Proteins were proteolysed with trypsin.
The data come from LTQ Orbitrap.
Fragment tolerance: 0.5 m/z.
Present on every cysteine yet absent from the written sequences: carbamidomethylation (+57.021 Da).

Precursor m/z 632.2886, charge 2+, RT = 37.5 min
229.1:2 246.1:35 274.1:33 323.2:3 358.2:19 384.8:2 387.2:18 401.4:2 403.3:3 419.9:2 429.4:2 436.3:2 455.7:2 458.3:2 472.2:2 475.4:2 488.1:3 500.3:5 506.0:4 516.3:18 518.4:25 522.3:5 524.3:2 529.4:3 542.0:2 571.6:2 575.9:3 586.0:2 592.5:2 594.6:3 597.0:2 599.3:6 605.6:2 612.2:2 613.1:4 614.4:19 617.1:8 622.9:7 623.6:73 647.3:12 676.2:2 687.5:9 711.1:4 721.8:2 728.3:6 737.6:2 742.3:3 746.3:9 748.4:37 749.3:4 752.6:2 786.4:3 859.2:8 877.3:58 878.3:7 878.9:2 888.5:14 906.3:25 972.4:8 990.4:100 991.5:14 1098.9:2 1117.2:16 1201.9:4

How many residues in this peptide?
Residue count: 10.

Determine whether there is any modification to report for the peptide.
None to report.

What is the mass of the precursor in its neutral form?
The expression (m/z − 1.00728) × 2 evaluates to 1262.563 Da.

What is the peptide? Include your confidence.
1. CILETECPNK, high, 99%

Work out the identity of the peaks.
a2: 246.1
b2: 274.1
y3: 358.2
b3: 387.2
y4-H2O: 500.3
b4: 516.3
y4: 518.4
b5-H2O: 599.3
b5: 617.1
prec-H2O 2+: 623.6
y5: 647.3
b6-H2O: 728.3
b6: 746.3
y6: 748.4
y6 13C: 749.3
y7: 877.3
y7 13C: 878.3
b7-H2O: 888.5
b7: 906.3
y8-H2O: 972.4
y8: 990.4
y8 13C: 991.5

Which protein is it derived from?
TIL domain-containing protein (NPIL_282441, A0A8X6N0H9), residues 149 to 158.

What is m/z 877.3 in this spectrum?
The peak at m/z 877.3 is y7: the last 7 residues (ETECPNK), charge 1+.

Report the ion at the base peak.
The signal at m/z 990.4 is annotated y8: the last 8 residues (LETECPNK), charge 1+.

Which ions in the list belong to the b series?
b2, b3, b4, b5, b6 and b7.